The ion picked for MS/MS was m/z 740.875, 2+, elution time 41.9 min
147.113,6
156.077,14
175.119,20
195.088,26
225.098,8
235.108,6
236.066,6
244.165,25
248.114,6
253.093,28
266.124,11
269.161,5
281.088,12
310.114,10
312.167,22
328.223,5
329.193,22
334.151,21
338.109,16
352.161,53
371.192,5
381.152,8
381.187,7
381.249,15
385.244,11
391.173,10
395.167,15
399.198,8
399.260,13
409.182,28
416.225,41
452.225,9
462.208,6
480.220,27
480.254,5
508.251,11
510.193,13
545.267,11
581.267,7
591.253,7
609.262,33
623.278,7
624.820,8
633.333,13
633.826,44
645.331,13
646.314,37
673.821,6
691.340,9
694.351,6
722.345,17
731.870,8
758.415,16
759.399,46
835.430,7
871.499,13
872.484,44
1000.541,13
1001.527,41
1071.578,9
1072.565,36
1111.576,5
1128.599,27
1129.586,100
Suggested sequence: VDHGAEIITQ[Deamidated]SPGR (very strong)
PTMs: deamidation on Q10 | Molecular formula: C62H101N19O23 | Monoisotopic mass: 1479.7318 Da | Matched intensity: 75% | Cleavages seen: 12 of 13 | Protein match: Microtubule-associated protein 2 (MAP2, P11137) | Location: 1772-1785 | Organism: Homo sapiens | Neutral mass: 1479.735 Da | Order taken from the database: P12-G13
Peak identities:
m/z 1129.59: y11
m/z 352.16: b3
m/z 759.40: y7
m/z 872.48: y8
m/z 633.83: y12^2
m/z 416.23: y4
m/z 1001.53: y9
m/z 646.31: y6
m/z 1072.57: y10
m/z 609.26: b6
m/z 409.18: b4
m/z 253.09: internal DH
m/z 480.22: b5
m/z 195.09: internal HG
m/z 329.19: y3
m/z 312.17: y3-NH3
m/z 334.15: b3-H2O
m/z 175.12: y1
m/z 722.35: b7
m/z 395.17: internal HGAE
m/z 545.27: y5
m/z 266.12: internal HGA
m/z 391.17: b4-H2O
m/z 310.11: internal DHG
m/z 452.23: a5
m/z 691.34: y13^2
m/z 225.10: internal DH-CO
m/z 381.15: internal DHGA
m/z 731.87: prec-H2O^2
m/z 399.20: y4-NH3
m/z 624.82: y12-H2O^2
m/z 581.27: a6
m/z 835.43: b8
m/z 591.25: b6-H2O
m/z 381.19: a4
m/z 694.35: a7
m/z 462.21: b5-H2O
m/z 1111.58: y11-H2O
m/z 371.19: internal GAEI
m/z 328.22: internal IIT

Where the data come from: organism=Homo sapiens. The sample: clinical group: histologically normal; time: fetal; material: brain; extract: basic reversed-phase peptide fractionation; method: basic reversed-phase fractionation, LTQ Orbitrap Elite; fraction: 19. The protein sample was treated with trypsin for digestion. Frag. method: HCD.